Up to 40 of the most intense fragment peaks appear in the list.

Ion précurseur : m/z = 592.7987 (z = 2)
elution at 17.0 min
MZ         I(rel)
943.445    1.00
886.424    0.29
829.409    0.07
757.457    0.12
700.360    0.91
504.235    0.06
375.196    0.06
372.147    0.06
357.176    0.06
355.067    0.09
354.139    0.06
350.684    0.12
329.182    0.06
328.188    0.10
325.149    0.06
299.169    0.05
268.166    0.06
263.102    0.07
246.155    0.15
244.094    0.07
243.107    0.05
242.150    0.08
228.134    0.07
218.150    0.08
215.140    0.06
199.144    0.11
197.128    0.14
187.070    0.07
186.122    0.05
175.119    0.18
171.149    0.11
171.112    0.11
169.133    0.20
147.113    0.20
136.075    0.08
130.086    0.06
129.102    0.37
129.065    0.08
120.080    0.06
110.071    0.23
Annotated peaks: y1 +R = 175.119, y2 +A = 246.155, y3 +E = 375.196, y4 +E = 504.235, y6 +PV = 700.360, y6²⁺ = 350.684, y7 +E = 829.409, y8 +G = 886.424, y9 +G = 943.445, b2 +GA = 129.065, b3 +I = 242.150, b4 +G = 299.169, int(PV-CO) = 169.133, int(IG) = 171.112, int(GE) = 187.070, int(PV) = 197.128, int(IGG) = 228.134, int(GGE) = 244.094, int(IGGE) = 357.176
Interpretation: GAIGGEPVEEAR
P(correct): 0.99
Modifications: none
Molecular formula: C49H81N15O19
Calculated monoisotopic mass: 1183.5833 Da
Error: -0.4 ppm
Bond coverage: 9 of 11
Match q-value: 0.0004
Precursor neutral mass: 1183.583 Da
Order not shown by the fragments: G1-A2, P7-V8

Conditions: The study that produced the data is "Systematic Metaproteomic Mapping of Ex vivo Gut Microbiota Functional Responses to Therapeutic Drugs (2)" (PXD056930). The sample: organism: human gut metagenome; material: feces (ex vivo cultured gut microbiota). Digestion of the proteins employed trypsin. MS2 spectra: HCD, acquired on Orbitrap Exploris 480.